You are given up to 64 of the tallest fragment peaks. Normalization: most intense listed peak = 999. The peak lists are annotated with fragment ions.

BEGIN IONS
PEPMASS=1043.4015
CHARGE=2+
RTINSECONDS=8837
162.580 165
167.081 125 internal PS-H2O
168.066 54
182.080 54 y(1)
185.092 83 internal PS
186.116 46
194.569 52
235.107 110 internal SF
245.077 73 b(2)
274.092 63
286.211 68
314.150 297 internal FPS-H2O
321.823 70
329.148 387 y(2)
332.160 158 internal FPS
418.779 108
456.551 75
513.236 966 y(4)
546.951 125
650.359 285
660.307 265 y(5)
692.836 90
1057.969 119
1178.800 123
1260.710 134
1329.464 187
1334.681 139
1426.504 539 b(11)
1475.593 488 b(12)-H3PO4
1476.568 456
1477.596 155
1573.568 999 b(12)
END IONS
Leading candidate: DELDDERS[+79.9663]QEEFPSFY, very likely, 90%
Formula: C87H121N20O38P
Calculated monoisotopic mass: 2084.7888 Da
Matched intensity: 64%
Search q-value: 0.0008
From protein: Trichohyalin-like isoform X1 (LOC113073665, A0A6P6N195)
Precursor neutral mass: 2084.788 Da
Order not shown by the fragments: D1-E2, L3-E11, P13-S14

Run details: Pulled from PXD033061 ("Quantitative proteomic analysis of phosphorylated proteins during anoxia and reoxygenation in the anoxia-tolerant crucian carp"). Source species: Carassius carassius. Sample conditions: material: brain; extract: phosphopeptides (TiO2 enrichment). Peptides were produced with trypsin as the protease. Acquisition was done on Q Exactive.